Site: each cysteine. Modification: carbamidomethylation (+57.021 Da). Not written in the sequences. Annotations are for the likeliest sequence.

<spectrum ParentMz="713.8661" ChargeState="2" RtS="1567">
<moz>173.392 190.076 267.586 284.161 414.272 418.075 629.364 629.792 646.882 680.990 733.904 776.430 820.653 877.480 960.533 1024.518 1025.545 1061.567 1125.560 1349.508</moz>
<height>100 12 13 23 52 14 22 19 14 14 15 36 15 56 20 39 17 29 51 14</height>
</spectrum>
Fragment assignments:
414.272 → y4
629.364 → y6
776.430 → y7
877.480 → y8
1024.518 → y9
1125.560 → y10
1061.567 → y10-CH4SO
284.161 → b3-H2O
Possible identities: {"STITM[+15.9949]TFSQPVAK": 0.99}
Modifications: oxidation on M5 | Molecular formula: C62H103N15O21S | Monoisotopic mass: 1425.7174 Da | Precursor mass error: +0.2 ppm | Matched intensity: 54% | Cleavages seen: 6 of 12 | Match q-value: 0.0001 | From protein: L,D-transpeptidase catalytic domain (FEAC_13390, A0A0D8FX41)

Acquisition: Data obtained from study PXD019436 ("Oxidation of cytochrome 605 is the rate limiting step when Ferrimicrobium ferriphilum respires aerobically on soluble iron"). Derived from Ferrimicrobium acidiphilum DSM 19497. Conditions of this sample: run type: fraction series; strain: DSM 19497; material: cells; fraction: basic reverse phase fraction 10. Digestion protease: trypsin. Instrument: Orbitrap Fusion (fragmentation by HCD).